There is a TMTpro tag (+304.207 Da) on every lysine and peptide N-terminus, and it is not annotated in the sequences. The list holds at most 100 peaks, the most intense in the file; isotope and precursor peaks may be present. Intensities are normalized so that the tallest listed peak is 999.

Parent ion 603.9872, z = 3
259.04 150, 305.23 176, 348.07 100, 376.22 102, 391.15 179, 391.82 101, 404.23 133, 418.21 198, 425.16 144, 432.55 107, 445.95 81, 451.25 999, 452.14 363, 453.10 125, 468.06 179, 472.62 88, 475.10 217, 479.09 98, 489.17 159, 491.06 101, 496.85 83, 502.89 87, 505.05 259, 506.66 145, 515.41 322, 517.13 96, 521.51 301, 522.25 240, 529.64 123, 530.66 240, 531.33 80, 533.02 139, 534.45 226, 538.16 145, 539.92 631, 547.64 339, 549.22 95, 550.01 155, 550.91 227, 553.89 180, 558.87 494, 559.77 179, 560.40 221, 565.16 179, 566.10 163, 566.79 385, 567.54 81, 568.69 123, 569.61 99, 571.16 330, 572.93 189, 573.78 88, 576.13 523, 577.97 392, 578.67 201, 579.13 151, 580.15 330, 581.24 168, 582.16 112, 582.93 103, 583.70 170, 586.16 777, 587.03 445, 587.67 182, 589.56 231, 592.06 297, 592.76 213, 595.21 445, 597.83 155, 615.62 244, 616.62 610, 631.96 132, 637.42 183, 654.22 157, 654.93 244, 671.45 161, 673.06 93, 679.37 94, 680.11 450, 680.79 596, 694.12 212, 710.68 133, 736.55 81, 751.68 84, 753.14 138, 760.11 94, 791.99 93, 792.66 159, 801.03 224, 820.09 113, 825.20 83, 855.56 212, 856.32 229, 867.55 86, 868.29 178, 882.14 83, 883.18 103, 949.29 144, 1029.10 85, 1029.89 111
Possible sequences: {"YLN[+0.9840]EGFSGGEK": "leaning"}
Measured neutral mass: 1808.940 Da
Matched peaks: 451.25: y1; 452.14: y1+i; 515.41: b6^2; 558.87: b7^2; 580.15: y2; 637.42: y3; 680.79: b10^2

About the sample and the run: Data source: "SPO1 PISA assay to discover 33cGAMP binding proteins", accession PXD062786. The sample comes from Bacillus phage SPO1. Experimental condition: material: phage-infected cell lysate; extract: soluble protein after heat treatment (PISA); multiplexed conditions: buffer control, 3′3′-cGAMP 200 µM, 3′3′-cGG 200 µM; heat gradient 48–58 °C. Protein cleavage by trypsin. Data were collected with CID fragmentation on Orbitrap Eclipse. Fragment tolerance: 0.5 m/z.